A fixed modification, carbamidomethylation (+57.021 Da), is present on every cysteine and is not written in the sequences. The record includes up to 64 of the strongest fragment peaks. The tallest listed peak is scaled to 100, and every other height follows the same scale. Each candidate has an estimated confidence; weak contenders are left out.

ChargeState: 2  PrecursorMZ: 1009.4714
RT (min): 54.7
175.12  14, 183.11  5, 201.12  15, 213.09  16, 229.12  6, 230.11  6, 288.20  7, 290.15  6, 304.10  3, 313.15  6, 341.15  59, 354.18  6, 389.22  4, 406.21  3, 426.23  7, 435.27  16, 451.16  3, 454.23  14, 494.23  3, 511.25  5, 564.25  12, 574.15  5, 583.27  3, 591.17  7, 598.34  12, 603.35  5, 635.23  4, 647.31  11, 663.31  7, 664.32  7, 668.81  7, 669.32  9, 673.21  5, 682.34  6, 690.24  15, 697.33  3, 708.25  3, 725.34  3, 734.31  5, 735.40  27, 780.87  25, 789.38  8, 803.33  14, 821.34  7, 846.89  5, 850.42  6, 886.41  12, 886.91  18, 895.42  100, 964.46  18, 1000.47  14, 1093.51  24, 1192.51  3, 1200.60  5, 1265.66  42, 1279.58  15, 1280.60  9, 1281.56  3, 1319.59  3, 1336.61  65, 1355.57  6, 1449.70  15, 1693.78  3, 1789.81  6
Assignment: EVPDQLGWENDHYFLR
Confidence: 0.99
PTMs: none | Molecular formula: C92H128N24O28 | Precursor error: -2.3 ppm | Explained intensity: 70% | Cleavages seen: 14 of 15 | Taxon: Homo sapiens
Identified fragments: y1+ = 175.12; y2+ = 288.20; y3+ = 435.27; y4+ = 598.34; y5+ = 735.40; y6+ = 850.42; y7+ = 964.46; y8+ = 1093.51; y9+ = 1279.58; y10+ = 1336.61; y10++ = 668.81; y11+ = 1449.70; y12++ = 789.38; y13++ = 846.89; y14+ = 1789.81; y14++ = 895.42; b2+ = 229.12; b6+ = 682.34; y10-NH3+ = 1319.59; y12-NH3++ = 780.87; y14-H2O++ = 886.41; y14-NH3++ = 886.91; b6-H2O+ = 664.32; a2+ = 201.12; parent-H2O++ = 1000.47; int(PD) = 213.09; int(PDQ) = 341.15; int(PDQL) = 454.23; int(PDQLG) = 511.25; int(PDQLGW) = 697.33

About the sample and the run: The sample analysed here came from Homo sapiens. The experiment used HCD for fragmentation.